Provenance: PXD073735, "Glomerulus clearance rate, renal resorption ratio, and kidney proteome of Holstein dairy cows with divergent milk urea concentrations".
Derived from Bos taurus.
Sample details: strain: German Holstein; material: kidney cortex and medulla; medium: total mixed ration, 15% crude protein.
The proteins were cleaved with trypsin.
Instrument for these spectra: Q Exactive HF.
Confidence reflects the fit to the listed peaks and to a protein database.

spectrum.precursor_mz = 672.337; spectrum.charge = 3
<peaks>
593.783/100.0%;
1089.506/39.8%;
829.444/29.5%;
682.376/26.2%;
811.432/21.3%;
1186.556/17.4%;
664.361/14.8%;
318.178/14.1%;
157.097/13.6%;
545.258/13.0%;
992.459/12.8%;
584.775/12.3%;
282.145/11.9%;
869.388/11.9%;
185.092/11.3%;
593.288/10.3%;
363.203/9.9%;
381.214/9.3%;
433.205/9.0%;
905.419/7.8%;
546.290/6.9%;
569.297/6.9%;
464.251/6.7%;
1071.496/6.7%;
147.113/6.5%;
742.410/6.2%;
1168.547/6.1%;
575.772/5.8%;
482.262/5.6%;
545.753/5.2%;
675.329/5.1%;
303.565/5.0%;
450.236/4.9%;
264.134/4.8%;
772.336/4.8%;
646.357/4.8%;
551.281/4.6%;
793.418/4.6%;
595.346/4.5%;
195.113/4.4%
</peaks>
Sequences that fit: {"SPPSVTLFPPSTEELN(deam)GNK": "very strong, 98%"}
PTMs: deamidation on N16 | Formula: C89H139N21O32 | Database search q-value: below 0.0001 | Observed mass: 2013.989 Da
Annotated peaks:
147.113: y1
157.097: a2
185.092: b2
195.113: int. PP
264.134: b3-H2O
282.145: b3
318.178: y3
381.214: int. PPSV
433.205: y4
450.236: b5-H2O
482.262: int. PPSVT
545.258: y10 2+
546.290: y5
551.281: b6-H2O
569.297: b6
584.775: y11-H2O 2+
593.783: y11 2+
595.346: int. PPSVTL
664.361: b7-H2O
675.329: y6
682.376: b7
811.432: b8-H2O
829.444: b8
905.419: y8
992.459: y9
1071.496: y10-H2O
1089.506: y10
1168.547: y11-H2O
1186.556: y11